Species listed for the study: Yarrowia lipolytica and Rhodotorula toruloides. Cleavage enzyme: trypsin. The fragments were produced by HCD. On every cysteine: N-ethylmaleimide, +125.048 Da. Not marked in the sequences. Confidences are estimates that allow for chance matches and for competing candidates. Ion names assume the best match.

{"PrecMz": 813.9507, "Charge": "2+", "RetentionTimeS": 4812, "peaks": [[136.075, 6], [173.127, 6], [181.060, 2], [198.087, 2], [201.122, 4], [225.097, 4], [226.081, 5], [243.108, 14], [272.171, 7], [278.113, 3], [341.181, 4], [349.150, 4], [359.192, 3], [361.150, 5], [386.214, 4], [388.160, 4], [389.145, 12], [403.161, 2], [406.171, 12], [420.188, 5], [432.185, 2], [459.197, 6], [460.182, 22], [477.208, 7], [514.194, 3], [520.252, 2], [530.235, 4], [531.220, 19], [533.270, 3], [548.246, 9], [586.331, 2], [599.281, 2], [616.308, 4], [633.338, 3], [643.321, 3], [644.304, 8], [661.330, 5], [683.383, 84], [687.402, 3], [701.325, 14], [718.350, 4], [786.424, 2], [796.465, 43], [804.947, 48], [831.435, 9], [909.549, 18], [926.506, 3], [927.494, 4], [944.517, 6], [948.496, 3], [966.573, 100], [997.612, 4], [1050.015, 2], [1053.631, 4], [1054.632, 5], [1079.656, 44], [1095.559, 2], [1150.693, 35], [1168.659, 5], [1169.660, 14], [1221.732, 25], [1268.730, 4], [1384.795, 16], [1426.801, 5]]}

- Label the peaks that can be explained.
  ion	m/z
y2	272.171
y3	386.214
y5	586.331
y6	683.383
y7	796.465
y8	909.549
y9	966.573
y10	1079.656
y11	1150.693
y12	1221.732
y13	1384.795
b2	243.108
b3	406.171
b4	477.208
b5	548.246
b6	661.330
b7	718.350
b8	831.435
b9	944.517
b2-H2O	225.097
b2-NH3	226.081
b3-H2O	388.160
b3-NH3	389.145
b4-H2O	459.197
b4-NH3	460.182
b5-H2O	530.235
b5-NH3	531.220
b6-H2O	643.321
b6-NH3	644.304
b7-NH3	701.325
b9-H2O	926.506
b9-NH3	927.494
a5	520.252
a6	633.338
precursor-H2O(2+)	804.947
internal-SL-CO	173.127
internal-SL	201.122
internal-NY	278.113
internal-NYA	349.150
internal-NYAA	420.188
Imm-Y	136.075

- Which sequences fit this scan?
  QNYAALGLLPSLNPR
Match confidence: confident, 99%
Other contenders: nothing close

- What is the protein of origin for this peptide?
  Nucleolar protein 16 (RHTO0S_26e01310g, A0A061BJ43, Rhodotorula toruloides), residues 50 to 64; it is shared, with other genes numbering 2.